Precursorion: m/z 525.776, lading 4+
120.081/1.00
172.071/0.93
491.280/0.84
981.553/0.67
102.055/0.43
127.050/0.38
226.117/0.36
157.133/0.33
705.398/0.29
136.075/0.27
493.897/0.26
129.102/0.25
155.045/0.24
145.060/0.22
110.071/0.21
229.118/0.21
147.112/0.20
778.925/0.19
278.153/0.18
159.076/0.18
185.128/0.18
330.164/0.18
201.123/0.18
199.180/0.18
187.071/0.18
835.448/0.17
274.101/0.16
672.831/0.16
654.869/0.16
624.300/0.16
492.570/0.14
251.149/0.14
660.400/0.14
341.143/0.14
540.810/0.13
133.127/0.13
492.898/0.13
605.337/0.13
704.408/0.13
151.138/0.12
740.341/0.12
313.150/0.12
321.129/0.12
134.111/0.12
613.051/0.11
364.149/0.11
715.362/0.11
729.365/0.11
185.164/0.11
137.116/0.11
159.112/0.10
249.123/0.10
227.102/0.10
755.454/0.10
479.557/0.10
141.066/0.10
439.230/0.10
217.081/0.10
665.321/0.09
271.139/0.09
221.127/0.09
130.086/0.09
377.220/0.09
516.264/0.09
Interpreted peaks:
147.112: y1
278.153: y2
377.220: y3
755.454: y6
981.553: y8
491.280: y8 2+
540.810: y9 2+
654.869: y11 2+
705.398: y12 2+
778.925: y13 2+
172.071: b2
271.139: b3
129.102: y1-H2O
130.086: y1-NH3
155.045: b2-NH3
341.143: b4-NH3
127.050: int SG-H2O
145.060: int SG
159.076: int GE-CO
187.071: int GE
201.123: int DL-CO
217.081: int TD
221.127: int FT-CO
227.102: int PE
229.118: int DL
249.123: int FT
251.149: int HI
274.101: int SGE
330.164: int TDL
364.149: int FTD
605.337: int PEKHI
704.408: int PEKHIV
102.055: imm. E
110.071: imm. H
120.081: imm. F
Assignment: GNVSGEFTDLVPEKHIVMK
P(correct): 0.99
Mods: none
Molecular formula: C93H150N24O29S
Theoretical neutral mass: 2099.0721 Da
Source protein: Activator of 90 kDa heat shock protein ATPase homolog 1 (AHSA1, O95433)

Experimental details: The sample under study is from Homo sapiens. Recorded for this sample: extract: whole proteome; method: triplex SILAC (light/medium/heavy), basic reversed-phase fractionation, Q Exactive; silac mix: light lenalidomide 1 uM, medium lenalidomide 10 uM, heavy DMSO; fraction: 07. The peptide ions were fragmented by HCD.